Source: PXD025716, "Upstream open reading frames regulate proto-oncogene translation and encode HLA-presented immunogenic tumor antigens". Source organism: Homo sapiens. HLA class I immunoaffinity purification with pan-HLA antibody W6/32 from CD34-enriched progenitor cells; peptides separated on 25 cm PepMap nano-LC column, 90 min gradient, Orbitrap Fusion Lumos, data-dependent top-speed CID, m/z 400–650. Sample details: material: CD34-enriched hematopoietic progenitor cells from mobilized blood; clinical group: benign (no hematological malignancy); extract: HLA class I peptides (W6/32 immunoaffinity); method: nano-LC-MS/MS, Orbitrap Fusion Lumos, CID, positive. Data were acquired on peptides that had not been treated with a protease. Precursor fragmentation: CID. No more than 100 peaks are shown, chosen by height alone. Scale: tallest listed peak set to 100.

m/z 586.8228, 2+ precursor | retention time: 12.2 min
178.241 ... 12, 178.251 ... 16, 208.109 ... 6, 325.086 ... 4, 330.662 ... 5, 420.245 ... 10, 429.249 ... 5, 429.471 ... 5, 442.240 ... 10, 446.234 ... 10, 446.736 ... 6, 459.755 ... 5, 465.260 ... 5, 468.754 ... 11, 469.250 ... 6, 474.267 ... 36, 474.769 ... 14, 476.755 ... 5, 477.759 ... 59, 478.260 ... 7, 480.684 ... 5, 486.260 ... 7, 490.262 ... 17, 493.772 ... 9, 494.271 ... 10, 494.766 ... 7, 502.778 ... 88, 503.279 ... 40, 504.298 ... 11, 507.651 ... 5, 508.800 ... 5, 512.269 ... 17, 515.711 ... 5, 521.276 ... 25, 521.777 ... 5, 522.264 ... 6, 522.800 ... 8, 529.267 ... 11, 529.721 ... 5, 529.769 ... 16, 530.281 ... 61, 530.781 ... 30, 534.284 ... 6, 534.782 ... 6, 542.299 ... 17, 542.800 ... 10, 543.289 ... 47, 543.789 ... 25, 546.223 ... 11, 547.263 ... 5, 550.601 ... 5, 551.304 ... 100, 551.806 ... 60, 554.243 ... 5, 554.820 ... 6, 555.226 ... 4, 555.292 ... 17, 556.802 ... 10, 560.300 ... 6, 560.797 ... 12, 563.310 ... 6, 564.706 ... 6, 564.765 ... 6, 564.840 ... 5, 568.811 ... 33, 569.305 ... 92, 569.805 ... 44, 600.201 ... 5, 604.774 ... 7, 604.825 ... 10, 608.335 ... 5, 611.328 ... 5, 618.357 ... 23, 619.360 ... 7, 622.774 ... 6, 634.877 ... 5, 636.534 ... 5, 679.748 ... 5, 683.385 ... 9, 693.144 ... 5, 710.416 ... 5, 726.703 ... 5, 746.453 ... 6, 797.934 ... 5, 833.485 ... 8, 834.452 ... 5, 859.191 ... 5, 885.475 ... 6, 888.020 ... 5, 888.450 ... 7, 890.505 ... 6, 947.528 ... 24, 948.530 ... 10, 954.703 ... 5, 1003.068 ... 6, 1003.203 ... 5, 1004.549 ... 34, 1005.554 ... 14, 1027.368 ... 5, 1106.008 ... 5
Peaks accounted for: y4 = 490.262, y5 = 618.357, y6 = 746.453, y7 = 833.485, y8 = 890.505, y9 = 947.528, y9^2 = 474.267, y10 = 1004.549, y10^2 = 502.778, y11^2 = 551.304, b7 = 555.292, b8 = 683.385, b9^2 = 420.245, b10^2 = 477.759, b11^2 = 521.276, y9-H2O^2 = 465.260, y10-H2O^2 = 493.772, y11-H2O^2 = 542.299, b3-H2O = 208.109, b10-H2O^2 = 468.754, b11-H2O^2 = 512.269, y9^2 iso1 = 474.769, b10^2 iso1 = 478.260, y10-H2O^2 iso1 = 494.271, y10^2 iso1 = 503.279, b11^2 iso1 = 521.777, y11-H2O^2 iso1 = 542.800, y11^2 iso1 = 551.806, y5 iso1 = 619.360, y9 iso1 = 948.530, y10 iso1 = 1005.554
Hits:
* APGGGSKKRDSL - high, 99%
PTMs: none
Formula: C48H85N17O17
Precursor error: +0.1 ppm
Share of listed intensity explained: 49%
Source protein: Biogenesis of lysosome-related organelles complex 1 subunit 5 (BLOC1S5, Q8TDH9)
Location: 15-26
Order not shown by the fragments: none